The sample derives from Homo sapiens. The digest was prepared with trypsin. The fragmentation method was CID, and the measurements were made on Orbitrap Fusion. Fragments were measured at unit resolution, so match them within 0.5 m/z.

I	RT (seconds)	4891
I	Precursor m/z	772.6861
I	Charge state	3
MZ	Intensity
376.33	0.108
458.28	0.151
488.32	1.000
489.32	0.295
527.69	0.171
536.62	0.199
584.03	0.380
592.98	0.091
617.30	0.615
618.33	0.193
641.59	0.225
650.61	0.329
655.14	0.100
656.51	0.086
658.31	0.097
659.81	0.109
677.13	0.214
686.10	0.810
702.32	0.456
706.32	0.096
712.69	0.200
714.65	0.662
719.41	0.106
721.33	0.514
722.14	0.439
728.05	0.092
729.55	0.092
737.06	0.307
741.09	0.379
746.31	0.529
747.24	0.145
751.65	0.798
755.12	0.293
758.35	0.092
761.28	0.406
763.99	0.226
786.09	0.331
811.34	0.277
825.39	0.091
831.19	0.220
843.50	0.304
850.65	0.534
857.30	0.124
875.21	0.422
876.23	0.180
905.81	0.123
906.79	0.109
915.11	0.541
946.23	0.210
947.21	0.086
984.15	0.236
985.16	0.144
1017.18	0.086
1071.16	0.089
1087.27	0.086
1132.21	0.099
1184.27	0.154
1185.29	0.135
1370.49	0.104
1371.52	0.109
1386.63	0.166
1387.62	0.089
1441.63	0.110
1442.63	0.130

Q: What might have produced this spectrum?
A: (+229.16)-YFDNSQSLDAAEEEPSER - 99%

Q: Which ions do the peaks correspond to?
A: y4 = 488.32 | y5 = 617.30 | y6 = 746.31 | y7 = 875.21 | y8 = 946.23 | b3 = 655.14 | b9^2 = 650.61 | b10 = 1370.49 | b10^2 = 686.10 | b11 = 1441.63 | b11^2 = 721.33 | b12^2 = 786.09 | b13^2 = 850.65 | b14^2 = 915.11 | y7-H2O = 857.30 | y4 M+1 = 489.32 | y5 M+1 = 618.33 | y6 M+1 = 747.24 | y7 M+1 = 876.23 | y8 M+1 = 947.21 | b10 M+1 = 1371.52